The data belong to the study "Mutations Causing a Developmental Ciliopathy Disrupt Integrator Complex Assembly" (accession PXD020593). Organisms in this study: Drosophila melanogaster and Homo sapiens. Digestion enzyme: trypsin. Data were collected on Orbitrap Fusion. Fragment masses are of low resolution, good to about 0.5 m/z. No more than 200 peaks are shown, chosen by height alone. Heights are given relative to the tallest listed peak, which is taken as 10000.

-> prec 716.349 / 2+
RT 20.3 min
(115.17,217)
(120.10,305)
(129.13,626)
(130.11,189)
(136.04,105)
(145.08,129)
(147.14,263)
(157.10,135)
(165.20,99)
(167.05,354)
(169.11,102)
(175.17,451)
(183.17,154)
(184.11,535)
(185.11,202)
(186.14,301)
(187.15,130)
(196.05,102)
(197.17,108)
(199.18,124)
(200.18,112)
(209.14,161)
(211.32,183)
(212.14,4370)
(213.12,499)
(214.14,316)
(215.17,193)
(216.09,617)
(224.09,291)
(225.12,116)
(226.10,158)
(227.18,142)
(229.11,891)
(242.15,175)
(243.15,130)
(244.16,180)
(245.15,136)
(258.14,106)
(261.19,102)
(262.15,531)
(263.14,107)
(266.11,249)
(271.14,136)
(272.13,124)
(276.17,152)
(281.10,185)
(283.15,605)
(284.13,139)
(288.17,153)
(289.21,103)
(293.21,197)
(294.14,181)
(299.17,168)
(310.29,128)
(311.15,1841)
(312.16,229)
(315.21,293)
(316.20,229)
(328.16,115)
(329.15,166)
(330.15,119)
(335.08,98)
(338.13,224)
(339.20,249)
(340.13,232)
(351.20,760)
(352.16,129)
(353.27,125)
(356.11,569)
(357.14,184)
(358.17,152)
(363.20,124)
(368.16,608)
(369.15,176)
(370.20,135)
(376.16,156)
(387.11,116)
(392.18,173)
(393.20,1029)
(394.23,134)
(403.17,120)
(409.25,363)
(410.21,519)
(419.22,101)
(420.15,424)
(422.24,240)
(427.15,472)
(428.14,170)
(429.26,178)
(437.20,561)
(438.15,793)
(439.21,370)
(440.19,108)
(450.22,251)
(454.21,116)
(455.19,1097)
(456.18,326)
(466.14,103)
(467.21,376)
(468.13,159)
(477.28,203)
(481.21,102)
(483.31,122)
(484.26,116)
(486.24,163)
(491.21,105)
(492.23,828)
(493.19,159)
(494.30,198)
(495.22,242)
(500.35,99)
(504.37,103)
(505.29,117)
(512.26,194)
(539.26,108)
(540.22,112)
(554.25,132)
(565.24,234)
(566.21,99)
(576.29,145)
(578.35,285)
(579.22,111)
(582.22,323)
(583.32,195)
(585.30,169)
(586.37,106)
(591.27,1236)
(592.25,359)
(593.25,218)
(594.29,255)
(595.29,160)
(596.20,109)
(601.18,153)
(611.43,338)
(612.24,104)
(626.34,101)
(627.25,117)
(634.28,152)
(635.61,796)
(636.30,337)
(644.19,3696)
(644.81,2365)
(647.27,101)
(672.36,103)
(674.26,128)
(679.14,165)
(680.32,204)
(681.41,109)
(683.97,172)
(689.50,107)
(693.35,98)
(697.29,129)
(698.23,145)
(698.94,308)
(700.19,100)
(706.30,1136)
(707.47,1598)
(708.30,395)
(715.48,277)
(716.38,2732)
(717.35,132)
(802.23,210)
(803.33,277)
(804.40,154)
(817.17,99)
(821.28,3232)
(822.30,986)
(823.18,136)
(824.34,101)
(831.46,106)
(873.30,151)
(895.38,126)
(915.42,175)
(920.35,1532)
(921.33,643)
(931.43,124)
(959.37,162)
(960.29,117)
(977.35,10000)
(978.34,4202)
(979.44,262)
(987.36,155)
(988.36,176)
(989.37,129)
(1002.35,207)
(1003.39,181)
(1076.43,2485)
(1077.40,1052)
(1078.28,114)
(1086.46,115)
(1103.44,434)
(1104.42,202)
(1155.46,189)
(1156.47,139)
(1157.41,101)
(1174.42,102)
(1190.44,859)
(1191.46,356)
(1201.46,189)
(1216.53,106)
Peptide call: GSPNVGVDDVVMSR
Assignment confidence: almost certain
Formula: C58H98N18O22S
Calculated monoisotopic mass: 1430.6824 Da
Share of listed intensity explained: 49%
Bonds covered: 12 of 13
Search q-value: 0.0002
Protein: Mesoderm-expressed 2, isoform B (Mes2, Q9VNP3)
Species: Drosophila melanogaster
Neutral mass: 1430.683 Da
Order not shown by the fragments: G1-S2
Fragment assignments: 977.35: y9, 978.34: y9 iso1, 644.19: y12 2+, 821.28: y7, 1076.43: y10, 707.47: precursor-H2O 2+, 920.35: y8, 591.27: y5, 706.30: y6, 455.19: b5, 1077.40: y10 iso1, 393.20: y3, 822.30: y7 iso1, 1190.44: y11, 492.23: y4, 438.15: b5-NH3, 921.33: y8 iso1, 356.11: b4, 437.20: b5-H2O, 262.15: y2, 427.15: a5, 175.17: y1, 592.25: y5 iso1, 1191.46: y11 iso1, 456.18: b5 iso1, 224.09: b3-H2O, 803.33: y7-H2O, 594.29: b7-NH3, 339.20: b4-NH3, 495.22: b6-NH3, 338.13: b4-H2O, 357.14: b4 iso1, 493.19: y4 iso1, 804.40: y7-H2O iso1, 394.23: y3 iso1